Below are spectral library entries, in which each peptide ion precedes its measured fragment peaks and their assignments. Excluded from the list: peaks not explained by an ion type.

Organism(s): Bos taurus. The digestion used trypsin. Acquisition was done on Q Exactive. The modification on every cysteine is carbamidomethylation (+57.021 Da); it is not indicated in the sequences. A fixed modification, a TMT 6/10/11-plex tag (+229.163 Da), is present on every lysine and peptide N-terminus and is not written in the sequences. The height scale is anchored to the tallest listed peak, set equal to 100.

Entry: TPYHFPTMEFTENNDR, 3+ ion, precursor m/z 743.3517
    104.0532, 3% M immonium
    110.0717, 100% H immonium
    120.0810, 26% F immonium
    136.0757, 7% Y immonium
    158.0924, 2% y1-NH3
    171.1128, 7% internal-PT-CO
    175.1189, 16% y1
    181.0968, 6% internal-PT-H2O
    199.1077, 6% internal-PT
    230.1701, 25% tag ion
    303.2231, 2% a1
    331.2177, 14% b1
    364.6999, 17% b4++
    438.2342, 4% b5++
    459.1908, 3% internal-PTME
    518.2319, 4% y4
    563.3384, 10% a3
    591.3333, 40% b3
    647.2750, 2% y5
    700.3971, 7% a4
    728.3928, 13% b4
    748.3206, 4% y6
    847.4667, 3% a5
    875.4614, 3% b5
    895.3884, 6% y7
    1024.4315, 5% y8
    1155.4718, 5% y9
    1256.5247, 4% y10
    1353.5739, 11% y11
Probability correct: 90%